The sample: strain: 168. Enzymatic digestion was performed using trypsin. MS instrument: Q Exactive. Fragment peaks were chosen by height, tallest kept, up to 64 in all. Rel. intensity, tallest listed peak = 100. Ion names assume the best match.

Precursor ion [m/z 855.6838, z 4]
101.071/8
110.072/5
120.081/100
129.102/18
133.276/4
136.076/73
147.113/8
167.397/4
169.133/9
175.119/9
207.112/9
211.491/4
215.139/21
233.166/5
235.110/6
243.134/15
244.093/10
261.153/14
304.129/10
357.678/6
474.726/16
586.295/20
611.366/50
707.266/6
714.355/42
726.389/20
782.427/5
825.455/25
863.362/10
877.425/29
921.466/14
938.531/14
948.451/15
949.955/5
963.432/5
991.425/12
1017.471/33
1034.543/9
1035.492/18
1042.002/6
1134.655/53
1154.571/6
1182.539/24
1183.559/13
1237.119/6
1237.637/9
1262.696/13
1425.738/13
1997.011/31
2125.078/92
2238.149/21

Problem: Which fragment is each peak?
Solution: 175.119: y1, 611.366: y5, 726.389: y6, 825.455: y7, 938.531: y8, 1134.655: y10, 1262.696: y11, 1997.011: y17, 1034.543: y18++, 2125.078: y19, 2238.149: y20, 586.295: b5, 714.355: b6, 357.678: b6++, 877.425: b7, 948.451: b8, 474.726: b8++, 1035.492: b9, 1182.539: b10, 235.110: b4-H2O++, 1017.471: b9-H2O, 1183.559: b21-NH3++, 101.071: immonium Q, 110.072: immonium H, 120.081: immonium F, 136.076: immonium Y

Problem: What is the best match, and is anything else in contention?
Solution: {"NRDTVQYASFLGAGVYDHYQPVIVDHVISR": "99%"}

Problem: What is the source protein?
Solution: Probable glycine dehydrogenase (decarboxylating) subunit 1 (gcvPA, P54376), residues 64 to 93.

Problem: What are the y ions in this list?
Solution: y1, y5, y6, y7, y8, y10, y11, y17, y18, y19 and y20.

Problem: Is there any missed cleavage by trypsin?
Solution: n = 1; after R2.